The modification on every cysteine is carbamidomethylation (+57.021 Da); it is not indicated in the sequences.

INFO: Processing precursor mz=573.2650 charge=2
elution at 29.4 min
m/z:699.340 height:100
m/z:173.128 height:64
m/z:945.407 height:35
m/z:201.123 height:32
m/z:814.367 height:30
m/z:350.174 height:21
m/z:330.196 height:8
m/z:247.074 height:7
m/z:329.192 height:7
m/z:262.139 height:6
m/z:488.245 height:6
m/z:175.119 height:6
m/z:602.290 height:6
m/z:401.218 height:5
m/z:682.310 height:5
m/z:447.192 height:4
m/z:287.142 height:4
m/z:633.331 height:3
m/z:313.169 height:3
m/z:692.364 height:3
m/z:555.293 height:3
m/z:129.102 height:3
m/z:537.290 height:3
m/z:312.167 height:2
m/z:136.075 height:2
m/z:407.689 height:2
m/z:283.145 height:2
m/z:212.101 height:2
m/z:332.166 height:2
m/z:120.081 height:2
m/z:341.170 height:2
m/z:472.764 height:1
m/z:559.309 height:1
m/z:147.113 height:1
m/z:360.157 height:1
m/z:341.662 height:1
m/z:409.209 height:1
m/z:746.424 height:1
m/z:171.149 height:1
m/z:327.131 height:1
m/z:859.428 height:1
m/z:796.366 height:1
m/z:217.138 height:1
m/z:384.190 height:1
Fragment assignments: 699.340 = y6 | 173.128 = a2 | 945.407 = y8 | 201.123 = b2 | 814.367 = y7 | 350.174 = y6^2 | 247.074 = int MD | 488.245 = y4 | 175.119 = y1 | 602.290 = y5 | 401.218 = y3 | 682.310 = y6-NH3 | 447.192 = b4 | 407.689 = y7^2 | 212.101 = int PN | 332.166 = b3 | 341.170 = y6-H2O^2 | 360.157 = int LMD | 341.662 = y6-NH3^2 | 327.131 = int DPN | 384.190 = y3-NH3
Candidates, best first:
* SLMDPNSPER: high
Mods: none
Molecular formula: C46H76N14O18S
Calculated monoisotopic mass: 1144.5183 Da

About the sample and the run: Species sampled: Homo sapiens. The spectra were recorded with HCD fragmentation.